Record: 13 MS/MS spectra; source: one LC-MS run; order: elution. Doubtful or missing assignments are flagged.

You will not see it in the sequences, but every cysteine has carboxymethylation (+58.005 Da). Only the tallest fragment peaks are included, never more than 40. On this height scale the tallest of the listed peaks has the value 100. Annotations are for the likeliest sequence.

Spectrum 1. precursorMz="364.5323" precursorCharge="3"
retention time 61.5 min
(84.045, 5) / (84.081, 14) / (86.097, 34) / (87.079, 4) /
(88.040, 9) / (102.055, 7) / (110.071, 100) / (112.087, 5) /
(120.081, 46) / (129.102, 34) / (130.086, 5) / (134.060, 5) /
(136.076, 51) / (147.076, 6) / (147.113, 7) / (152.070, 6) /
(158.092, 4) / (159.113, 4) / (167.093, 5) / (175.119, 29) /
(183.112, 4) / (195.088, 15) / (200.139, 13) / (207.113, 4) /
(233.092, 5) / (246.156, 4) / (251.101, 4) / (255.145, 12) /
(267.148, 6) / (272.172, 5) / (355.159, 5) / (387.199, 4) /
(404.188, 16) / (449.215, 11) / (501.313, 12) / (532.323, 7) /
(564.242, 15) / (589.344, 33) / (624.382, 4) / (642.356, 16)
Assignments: 84.045 Imm-E-H2O, 84.081 Imm-K-NH3, 86.097 Imm-L/I, 102.055 Imm-E, 112.087 Imm-R-NH3, 120.081 Imm-F, 147.076 a2, 158.092 y1-NH3, 175.119 y1, 246.156 y2, 642.356 y6
Leading candidate: SSFKPGLEAR (confidence 90%)
Mods: none
Molecular formula: C48H78N14O15
Theoretical neutral mass: 1090.5771 Da

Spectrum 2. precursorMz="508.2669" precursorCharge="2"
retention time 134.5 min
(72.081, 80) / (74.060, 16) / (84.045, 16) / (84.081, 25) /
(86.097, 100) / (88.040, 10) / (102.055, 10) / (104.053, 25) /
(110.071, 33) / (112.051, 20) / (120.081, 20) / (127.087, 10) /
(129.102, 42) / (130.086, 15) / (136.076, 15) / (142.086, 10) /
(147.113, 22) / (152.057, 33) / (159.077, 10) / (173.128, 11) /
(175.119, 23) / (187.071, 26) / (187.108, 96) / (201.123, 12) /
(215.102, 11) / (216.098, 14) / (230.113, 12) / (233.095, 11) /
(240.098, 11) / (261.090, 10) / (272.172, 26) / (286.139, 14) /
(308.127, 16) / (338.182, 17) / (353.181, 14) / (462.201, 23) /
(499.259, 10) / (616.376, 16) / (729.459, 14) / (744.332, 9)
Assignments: 84.045 Imm-Q-NH3, 84.081 Imm-K-NH3, 86.097 Imm-L/I, 129.102 y1-H2O, 130.086 y1-NH3, 147.113 y1, 240.098 b2-NH3, 308.127 y2, 353.181 b3-NH3, 462.201 y4, 499.259 precursor-H2O^2
Leading candidate: QQLAIGPCK (confidence 90%)
Mods: only the fixed ones
Molecular formula: C43H74N12O14S
Theoretical neutral mass: 1014.5168 Da

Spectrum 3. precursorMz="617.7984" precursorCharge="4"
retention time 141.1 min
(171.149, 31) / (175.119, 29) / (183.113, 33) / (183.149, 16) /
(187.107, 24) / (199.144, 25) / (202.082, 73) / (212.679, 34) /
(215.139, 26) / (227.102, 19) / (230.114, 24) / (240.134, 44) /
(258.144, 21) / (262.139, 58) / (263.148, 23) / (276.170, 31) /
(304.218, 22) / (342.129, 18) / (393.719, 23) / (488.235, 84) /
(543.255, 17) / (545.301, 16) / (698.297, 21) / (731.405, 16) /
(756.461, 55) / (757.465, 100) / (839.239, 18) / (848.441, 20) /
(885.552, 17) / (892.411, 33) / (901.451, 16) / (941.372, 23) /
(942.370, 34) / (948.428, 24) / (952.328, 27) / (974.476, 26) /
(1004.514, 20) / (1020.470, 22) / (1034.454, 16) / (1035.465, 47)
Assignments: 183.113 a2, 262.139 y2, 393.719 y7^2, 488.235 y4, 901.451 y8, 941.372 b8
Leading candidate: (pyro)-QVEKNDEDQKIEQDGIKPEDK (confidence 90%)
Mods: cyclisation to pyroglutamate on the N-terminus
Molecular formula: C103H166N28O42
Theoretical neutral mass: 2467.1714 Da
Protein match: Neuromodulin (GAP43, F6XZY9)

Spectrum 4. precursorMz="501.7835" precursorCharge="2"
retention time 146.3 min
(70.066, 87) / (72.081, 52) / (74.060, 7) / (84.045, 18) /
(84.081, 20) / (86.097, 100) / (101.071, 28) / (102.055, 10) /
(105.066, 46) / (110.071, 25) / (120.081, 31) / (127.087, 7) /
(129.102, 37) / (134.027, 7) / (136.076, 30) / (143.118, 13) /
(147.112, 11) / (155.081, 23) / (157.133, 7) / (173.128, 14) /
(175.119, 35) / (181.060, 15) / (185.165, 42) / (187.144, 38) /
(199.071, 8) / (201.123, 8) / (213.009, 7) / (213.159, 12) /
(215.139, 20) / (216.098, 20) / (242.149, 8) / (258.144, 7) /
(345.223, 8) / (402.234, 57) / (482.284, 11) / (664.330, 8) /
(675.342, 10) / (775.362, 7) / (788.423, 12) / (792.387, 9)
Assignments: 74.060 a1, 86.097 Imm-L/I, 175.119 y1, 187.144 a2, 215.139 b2, 675.342 y6, 788.423 y7
Leading candidate: TLLANDSLR (confidence 90%)
Mods: none
Molecular formula: C42H75N13O15
Theoretical neutral mass: 1001.5506 Da

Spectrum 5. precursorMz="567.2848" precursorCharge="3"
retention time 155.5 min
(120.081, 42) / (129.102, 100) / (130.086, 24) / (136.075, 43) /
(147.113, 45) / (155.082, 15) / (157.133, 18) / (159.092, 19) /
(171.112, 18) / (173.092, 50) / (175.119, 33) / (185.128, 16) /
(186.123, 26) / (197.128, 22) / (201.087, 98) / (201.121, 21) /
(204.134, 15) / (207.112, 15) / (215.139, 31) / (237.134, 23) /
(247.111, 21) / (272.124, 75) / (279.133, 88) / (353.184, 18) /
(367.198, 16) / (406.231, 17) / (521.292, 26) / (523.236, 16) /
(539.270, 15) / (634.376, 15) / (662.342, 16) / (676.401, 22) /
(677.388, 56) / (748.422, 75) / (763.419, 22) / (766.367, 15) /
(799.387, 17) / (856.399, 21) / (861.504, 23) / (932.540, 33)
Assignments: 129.102 y1-H2O, 130.086 y1-NH3, 136.075 Imm-Y, 147.113 y1, 186.123 y2-H2O, 204.134 y2, 367.198 y3
Leading candidate: KVVGCSCVVVKDYGK (confidence 60%)
Probably mixed in: AEALASAIASTK/2 at m/z 566.81, with 201.087 b2, 272.124 b3, 406.231 y4, 677.388 y7, 748.422 y8, 861.504 y9, 932.540 y10

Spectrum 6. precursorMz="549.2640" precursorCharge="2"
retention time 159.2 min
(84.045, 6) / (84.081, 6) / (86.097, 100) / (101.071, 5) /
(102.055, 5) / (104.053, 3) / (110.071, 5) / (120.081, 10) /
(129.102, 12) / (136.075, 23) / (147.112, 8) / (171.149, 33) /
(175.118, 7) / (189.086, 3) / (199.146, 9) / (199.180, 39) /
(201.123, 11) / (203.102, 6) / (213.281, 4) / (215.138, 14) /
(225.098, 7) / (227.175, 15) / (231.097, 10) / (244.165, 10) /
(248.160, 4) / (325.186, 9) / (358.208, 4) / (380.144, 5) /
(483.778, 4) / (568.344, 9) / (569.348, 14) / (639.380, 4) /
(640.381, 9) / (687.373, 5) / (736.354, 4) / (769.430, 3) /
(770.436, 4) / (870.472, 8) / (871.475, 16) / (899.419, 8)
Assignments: 84.045 Imm-E-H2O, 84.081 Imm-K-NH3, 86.097 Imm-L/I, 102.055 Imm-E, 104.053 Imm-M, 129.102 y1-H2O, 147.112 y1, 215.138 b2, 736.354 y6
Leading candidate: TIM(ox)DTLMEK (confidence 80%) / TIMDTLM(ox)EK (confidence 10%)
The fragments leave the site open.
Protein match: Adhesion G-protein coupled receptor F2 (Adgrf2, E9Q4J9)

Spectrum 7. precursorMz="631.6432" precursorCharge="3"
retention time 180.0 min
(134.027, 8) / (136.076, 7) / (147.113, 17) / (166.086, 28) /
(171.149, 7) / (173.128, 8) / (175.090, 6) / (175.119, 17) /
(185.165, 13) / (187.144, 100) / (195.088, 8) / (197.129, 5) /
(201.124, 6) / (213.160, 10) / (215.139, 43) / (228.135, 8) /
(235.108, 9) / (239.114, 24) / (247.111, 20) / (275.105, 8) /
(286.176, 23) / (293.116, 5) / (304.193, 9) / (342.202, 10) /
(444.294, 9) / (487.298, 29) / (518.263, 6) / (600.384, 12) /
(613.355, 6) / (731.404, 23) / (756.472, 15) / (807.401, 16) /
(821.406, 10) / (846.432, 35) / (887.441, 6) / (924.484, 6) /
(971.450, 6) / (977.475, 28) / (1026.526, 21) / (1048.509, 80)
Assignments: 175.119 y1, 247.111 b2, 487.298 y4, 600.384 y5, 756.472 y7
Leading candidate: VM(ox)LEGDSEEMGVIPSKR (confidence 85%)
Mods: oxidation on M2
Molecular formula: C78H133N21O29S2
Theoretical neutral mass: 1891.9019 Da
Protein match: Discs large MAGUK scaffold protein 2 (DLG2, A0A2R8MHT5)

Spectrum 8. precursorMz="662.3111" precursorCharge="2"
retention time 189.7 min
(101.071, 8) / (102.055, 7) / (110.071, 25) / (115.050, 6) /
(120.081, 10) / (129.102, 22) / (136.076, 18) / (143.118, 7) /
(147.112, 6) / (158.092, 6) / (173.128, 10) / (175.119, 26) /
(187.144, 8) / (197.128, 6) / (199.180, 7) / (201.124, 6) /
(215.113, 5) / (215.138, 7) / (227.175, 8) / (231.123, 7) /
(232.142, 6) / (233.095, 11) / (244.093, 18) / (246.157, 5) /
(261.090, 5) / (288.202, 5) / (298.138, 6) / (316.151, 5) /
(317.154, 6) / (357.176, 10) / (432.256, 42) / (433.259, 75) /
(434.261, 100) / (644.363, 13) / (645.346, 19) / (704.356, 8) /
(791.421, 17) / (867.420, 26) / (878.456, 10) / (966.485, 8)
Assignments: 101.071 Imm-Q, 120.081 Imm-F, 158.092 y1-NH3, 175.119 y1, 233.095 a2, 261.090 b2, 791.421 y6, 878.456 y7
Leading candidate: VCGQSPPFQFR (confidence 90%)
Mods: only the fixed ones
Molecular formula: C59H86N16O17S
Theoretical neutral mass: 1322.6078 Da

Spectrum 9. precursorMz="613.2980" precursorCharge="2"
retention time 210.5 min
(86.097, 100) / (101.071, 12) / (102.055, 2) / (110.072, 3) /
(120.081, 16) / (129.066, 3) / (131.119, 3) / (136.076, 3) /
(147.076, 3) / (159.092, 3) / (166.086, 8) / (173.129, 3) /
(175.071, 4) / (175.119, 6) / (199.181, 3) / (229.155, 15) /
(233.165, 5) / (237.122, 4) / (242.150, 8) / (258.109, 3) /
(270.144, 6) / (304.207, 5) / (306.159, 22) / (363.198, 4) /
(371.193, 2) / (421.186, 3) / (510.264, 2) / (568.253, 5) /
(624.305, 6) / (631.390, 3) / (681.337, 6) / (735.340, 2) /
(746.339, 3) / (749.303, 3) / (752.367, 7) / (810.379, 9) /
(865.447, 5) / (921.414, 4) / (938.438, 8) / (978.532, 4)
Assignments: 86.097 Imm-L/I, 101.071 Imm-Q, 102.055 Imm-E, 120.081 Imm-F, 147.076 a2, 175.071 b2, 175.119 y1, 242.150 int IQ, 258.109 int QE, 270.144 b3-H2O, 306.159 y2, 371.193 int IQE, 421.186 y3, 568.253 y4, 681.337 y5, 810.379 y6, 921.414 y7-NH3, 938.438 y7
Leading candidate: SSIQELFDMR (confidence 99%)
Mods: none
Molecular formula: C52H84N14O18S
Theoretical neutral mass: 1224.5809 Da
Protein match: Microtubule-associated protein (MAP2, A0A2R8P7U8)

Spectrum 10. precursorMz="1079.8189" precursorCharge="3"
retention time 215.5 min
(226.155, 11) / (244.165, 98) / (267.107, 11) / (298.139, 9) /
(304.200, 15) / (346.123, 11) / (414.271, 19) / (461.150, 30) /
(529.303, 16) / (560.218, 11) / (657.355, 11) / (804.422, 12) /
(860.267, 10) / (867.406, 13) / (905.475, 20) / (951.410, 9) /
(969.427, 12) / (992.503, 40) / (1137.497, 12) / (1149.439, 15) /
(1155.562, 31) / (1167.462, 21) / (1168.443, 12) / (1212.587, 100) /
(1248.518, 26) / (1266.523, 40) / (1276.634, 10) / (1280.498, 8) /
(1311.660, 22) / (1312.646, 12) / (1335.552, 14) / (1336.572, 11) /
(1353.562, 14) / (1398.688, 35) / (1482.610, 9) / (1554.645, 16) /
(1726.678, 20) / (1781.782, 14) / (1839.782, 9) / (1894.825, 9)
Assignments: 226.155 y2-H2O, 244.165 y2, 346.123 b3, 414.271 y4, 461.150 int SEED, 529.303 y5, 657.355 y6, 804.422 y7, 860.267 b7, 905.475 y8, 992.503 y9, 1149.439 b10-H2O, 1155.562 y10, 1167.462 b10, 1212.587 y11, 1248.518 b11-H2O, 1266.523 b11, 1311.660 y12, 1335.552 b12-H2O, 1353.562 b12, 1398.688 y13, 1482.610 b13, 1726.678 b15, 1839.782 b16
Leading candidate: ESETCDHPPIVSEEDISVGYSTFQDGIPK (confidence 99%)
Mods: only the fixed ones
Molecular formula: C139H209N33O54S
Theoretical neutral mass: 3236.4343 Da
Protein match: Ankyrin-2 isoform 1 (ANK2, U3FYB0)

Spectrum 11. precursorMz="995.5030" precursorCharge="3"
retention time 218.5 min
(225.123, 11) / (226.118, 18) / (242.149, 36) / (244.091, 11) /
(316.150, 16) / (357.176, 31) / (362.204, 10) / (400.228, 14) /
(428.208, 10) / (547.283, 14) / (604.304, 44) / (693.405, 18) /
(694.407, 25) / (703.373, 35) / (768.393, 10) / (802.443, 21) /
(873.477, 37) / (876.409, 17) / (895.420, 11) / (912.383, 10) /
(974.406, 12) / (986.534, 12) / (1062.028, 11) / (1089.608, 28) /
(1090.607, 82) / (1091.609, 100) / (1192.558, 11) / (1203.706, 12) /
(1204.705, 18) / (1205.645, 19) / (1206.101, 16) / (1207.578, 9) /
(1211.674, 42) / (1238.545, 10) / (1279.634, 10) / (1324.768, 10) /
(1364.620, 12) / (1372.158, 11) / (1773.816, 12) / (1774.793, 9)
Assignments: 225.123 b2-NH3, 242.149 b2, 357.176 b3, 362.204 y4, 547.283 y6, 604.304 y7, 703.373 y8, 802.443 y9, 873.477 y10, 1062.028 y21^2, 1211.674 y13, 1324.768 y14, 1372.158 y27^2, 1773.816 b16
Leading candidate: LQDAFSSIGQSCHLDLPQIAVVGGQSAGK (confidence 90%)
Mods: only the fixed ones
Molecular formula: C128H206N36O44S
Theoretical neutral mass: 2983.4709 Da

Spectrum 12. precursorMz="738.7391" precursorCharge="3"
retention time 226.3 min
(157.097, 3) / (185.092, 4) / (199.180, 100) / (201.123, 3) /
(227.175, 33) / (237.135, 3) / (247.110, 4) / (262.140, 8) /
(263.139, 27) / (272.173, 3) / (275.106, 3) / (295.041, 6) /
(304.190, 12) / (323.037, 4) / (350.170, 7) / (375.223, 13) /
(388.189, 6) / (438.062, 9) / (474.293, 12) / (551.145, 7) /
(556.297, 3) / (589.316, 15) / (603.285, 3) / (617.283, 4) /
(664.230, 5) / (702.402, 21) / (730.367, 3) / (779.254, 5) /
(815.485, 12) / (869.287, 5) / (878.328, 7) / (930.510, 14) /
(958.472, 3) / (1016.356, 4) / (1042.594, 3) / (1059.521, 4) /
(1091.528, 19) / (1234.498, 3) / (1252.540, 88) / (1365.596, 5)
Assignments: 272.173 y2, 617.283 y5, 730.367 y6, 958.472 y8, 1042.594 b9, 1059.521 y9
Leading candidate: KIFPSLELNITDLLEDTPR (confidence 90%)
Mods: none
Molecular formula: C100H164N24O32
Theoretical neutral mass: 2213.1943 Da

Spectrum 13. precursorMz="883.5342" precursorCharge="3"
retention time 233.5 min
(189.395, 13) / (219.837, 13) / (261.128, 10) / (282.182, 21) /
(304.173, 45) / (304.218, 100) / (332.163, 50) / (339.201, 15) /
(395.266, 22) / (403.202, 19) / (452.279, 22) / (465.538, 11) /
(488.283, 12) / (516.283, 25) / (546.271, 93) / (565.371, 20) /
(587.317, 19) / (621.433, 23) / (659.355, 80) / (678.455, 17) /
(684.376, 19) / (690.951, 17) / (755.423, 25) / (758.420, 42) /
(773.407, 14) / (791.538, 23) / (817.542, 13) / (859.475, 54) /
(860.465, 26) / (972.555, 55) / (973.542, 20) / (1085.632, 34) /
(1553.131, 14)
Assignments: 261.128 int LM(ox), 282.182 int LPA, 304.173 a3, 332.163 b3, 339.201 int GLPA, 395.266 int LPAI, 403.202 int M(ox)IAA, 516.283 b5, 546.271 y4, 587.317 b6, 621.433 int PAILLL, 659.355 y5, 755.423 b8-H2O, 758.420 y6, 859.475 y7, 972.555 y8, 1085.632 y9
Leading candidate: ALM(ox)IAASVLGLPAILLLLTVLPCIR (confidence 90%)
Mods: oxidation on M3
Molecular formula: C123H218N28O31S2
Theoretical neutral mass: 2647.5784 Da

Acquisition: Species in the dataset: Callithrix jacchus and Mus musculus. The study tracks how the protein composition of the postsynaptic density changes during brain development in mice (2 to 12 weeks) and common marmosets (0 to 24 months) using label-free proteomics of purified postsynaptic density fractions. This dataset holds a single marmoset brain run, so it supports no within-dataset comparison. Sample conditions: health: normal; time: adult; extract: postsynaptic density fraction. The proteins underwent trypsin digestion. Instrument used: Q Exactive HF-X. Fragmentation used: HCD.